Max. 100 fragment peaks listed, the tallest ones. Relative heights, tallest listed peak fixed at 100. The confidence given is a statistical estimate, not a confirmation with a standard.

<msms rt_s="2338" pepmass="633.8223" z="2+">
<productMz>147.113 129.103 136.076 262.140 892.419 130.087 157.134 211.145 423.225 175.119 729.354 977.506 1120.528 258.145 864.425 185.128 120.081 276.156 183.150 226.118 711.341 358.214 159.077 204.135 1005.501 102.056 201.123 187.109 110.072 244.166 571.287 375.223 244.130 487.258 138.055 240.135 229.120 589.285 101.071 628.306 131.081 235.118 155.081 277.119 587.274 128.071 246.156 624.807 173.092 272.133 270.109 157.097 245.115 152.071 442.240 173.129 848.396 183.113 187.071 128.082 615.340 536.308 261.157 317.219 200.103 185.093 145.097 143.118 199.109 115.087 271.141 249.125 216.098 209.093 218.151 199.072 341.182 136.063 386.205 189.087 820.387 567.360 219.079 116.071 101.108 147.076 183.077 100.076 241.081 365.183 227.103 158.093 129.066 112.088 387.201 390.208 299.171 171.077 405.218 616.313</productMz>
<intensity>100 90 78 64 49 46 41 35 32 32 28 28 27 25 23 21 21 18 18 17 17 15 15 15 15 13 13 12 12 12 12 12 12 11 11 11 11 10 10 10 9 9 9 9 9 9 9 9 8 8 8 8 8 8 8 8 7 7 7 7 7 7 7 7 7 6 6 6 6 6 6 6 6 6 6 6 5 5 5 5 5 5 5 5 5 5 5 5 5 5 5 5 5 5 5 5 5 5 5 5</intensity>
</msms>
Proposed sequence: RDAVEGTYIDK
Confidence: 99%
Chemical formula: C54H87N15O20; Mass error: +3.8 ppm; Share of listed intensity explained: 46%; Protein: Small ribosomal subunit protein uS17 (rps-11, Q20206); Protein positions: 45-55; Species: Caenorhabditis elegans
Interpreted peaks:
  147.113 y1
  262.140 y2
  375.223 y3
  272.133 b2
  442.240 b4
  571.287 b5
  628.306 b6
  729.354 b7
  365.183 b7^2+
  892.419 b8
  1005.501 b9
  1120.528 b10
  129.103 y1-18
  130.087 y1-17
  244.130 y2-18
  245.115 y2-17
  711.341 b7-18
  864.425 a8
  977.506 a9
  101.108 K immonium
  102.056 E immonium
  112.088 R-17 immonium
  136.076 Y immonium

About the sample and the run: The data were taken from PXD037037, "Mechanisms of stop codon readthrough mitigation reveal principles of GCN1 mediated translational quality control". Species listed for the study: Caenorhabditis elegans and Homo sapiens. Proteins were digested with trypsin. MS2 spectra: HCD, acquired on Q Exactive HF.